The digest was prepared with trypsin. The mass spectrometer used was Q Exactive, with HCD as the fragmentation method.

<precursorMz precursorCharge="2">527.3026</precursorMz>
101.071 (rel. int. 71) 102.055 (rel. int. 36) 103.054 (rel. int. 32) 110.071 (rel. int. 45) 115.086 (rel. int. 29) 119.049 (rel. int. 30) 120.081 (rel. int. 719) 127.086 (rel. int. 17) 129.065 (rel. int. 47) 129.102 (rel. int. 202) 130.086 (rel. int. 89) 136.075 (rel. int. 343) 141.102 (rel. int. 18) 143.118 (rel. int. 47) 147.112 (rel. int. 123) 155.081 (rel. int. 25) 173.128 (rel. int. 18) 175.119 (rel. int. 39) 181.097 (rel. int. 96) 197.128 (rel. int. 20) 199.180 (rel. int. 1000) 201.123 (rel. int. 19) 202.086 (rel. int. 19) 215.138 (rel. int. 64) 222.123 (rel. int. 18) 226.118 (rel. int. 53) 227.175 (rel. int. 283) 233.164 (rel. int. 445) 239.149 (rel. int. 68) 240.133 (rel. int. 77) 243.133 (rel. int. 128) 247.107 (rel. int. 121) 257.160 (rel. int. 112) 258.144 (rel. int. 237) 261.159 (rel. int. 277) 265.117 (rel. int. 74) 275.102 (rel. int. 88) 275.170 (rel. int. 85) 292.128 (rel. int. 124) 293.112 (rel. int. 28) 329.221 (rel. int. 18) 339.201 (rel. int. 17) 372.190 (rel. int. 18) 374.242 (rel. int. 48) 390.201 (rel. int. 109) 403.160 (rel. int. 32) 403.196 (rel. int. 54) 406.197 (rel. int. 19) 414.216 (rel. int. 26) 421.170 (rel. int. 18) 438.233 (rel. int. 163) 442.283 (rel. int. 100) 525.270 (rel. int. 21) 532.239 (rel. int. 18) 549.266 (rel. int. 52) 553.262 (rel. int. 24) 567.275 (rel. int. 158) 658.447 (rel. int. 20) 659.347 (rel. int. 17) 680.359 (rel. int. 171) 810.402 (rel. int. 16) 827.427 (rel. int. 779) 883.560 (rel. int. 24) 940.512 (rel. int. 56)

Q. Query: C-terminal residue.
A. K, lysine.

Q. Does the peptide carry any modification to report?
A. No, none.

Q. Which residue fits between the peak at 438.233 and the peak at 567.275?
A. Gap of 129.042 observed, consistent with residue mass 129.043 for glutamate (E).

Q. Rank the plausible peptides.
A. LIFLEYQK
Probability correct: 0.99
Other possibilities: none

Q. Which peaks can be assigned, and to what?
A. 147.11 is y1; 275.17 is y2; 438.23 is y3; 567.28 is y4; 680.36 is y5; 827.43 is y6; 414.22 is y6++; 940.51 is y7; 227.18 is b2; 374.24 is b3; 129.10 is y1-H2O; 130.09 is y1-NH3; 257.16 is y2-H2O; 258.14 is y2-NH3; 549.27 is y4-H2O; 810.40 is y6-NH3; 199.18 is a2; 215.14 is internal LE-CO; 233.16 is internal IF-CO; 243.13 is internal LE; 261.16 is internal IF; 265.12 is internal EY-CO; 275.10 is internal EY-H2O; 292.13 is internal YQ; 293.11 is internal EY; 372.19 is internal FLE-H2O; 390.20 is internal FLE; 403.16 is internal EYQ-H2O; 406.20 is internal LEY; 421.17 is internal EYQ; 553.26 is internal FLEY; 101.07 is Imm-Q; 102.06 is Imm-E; 120.08 is Imm-F; 136.08 is Imm-Y

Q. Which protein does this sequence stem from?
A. Annexin (Bma-nex-2, A0A4E9FUF6), residues 442 to 449.

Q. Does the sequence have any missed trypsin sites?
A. The peptide contains none.